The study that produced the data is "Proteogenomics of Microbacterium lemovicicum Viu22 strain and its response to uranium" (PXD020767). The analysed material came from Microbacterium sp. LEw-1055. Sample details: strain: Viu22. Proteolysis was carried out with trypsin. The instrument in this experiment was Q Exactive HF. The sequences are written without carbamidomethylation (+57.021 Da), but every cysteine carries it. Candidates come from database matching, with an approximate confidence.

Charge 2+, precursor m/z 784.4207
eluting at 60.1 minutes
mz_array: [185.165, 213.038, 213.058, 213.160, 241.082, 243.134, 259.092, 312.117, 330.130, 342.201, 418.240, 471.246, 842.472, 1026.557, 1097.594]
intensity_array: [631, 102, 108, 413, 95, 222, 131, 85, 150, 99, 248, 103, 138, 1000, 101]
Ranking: {"VIEEAPSPIVDAATR": "good, 90%"}
Modifications: none; Chemical formula: C68H114N18O24; Calculated mass: 1566.8253 Da
Assigned peaks:
185.165,a2
213.160,b2
241.082,int. EE-H2O
243.134,int. IE
259.092,int. EE
312.117,int. EEA-H2O
330.130,int. EEA
342.201,b3
418.240,y4
471.246,b4
842.472,y8
1026.557,y10
1097.594,y11